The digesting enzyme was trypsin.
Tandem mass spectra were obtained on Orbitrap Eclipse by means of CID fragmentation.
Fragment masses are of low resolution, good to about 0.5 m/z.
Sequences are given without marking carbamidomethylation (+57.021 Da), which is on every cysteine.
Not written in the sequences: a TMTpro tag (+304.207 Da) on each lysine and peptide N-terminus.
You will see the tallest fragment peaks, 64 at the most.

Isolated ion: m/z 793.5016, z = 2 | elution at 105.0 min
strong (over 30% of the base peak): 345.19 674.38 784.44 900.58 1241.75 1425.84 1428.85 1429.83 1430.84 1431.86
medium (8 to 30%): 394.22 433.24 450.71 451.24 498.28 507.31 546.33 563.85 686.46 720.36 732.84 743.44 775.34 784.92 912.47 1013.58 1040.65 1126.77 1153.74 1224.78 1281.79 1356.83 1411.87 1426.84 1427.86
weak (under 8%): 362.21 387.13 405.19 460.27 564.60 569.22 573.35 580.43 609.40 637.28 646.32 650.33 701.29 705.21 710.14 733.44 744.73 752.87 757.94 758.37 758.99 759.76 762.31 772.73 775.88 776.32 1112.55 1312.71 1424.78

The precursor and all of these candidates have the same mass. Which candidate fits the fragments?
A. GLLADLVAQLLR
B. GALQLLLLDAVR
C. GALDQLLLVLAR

Result: B, GALQLLLLDAVR. Count the b and y ions that match: 3 for A, 18 for B and 7 for C.

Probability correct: 99%
Fragment matches:
ion	m/z
y3 +AVR	345.19
y4 +D	460.27
y5 +L	573.35
y6 +L	686.46
y8 +LL	912.47
y9 +Q	1040.65
y10 +L	1153.74
y11 +A	1224.78
b1 +G	362.21
b2 +A	433.24
b3 +L	546.33
b4 +Q	674.38
b6 +LL	900.58
b7 +L	1013.58
b8 +L	1126.77
b9 +D	1241.75
b10 +A	1312.71
b11 +V	1411.87
a2	405.19
a4	646.32
p-H2O^2	784.44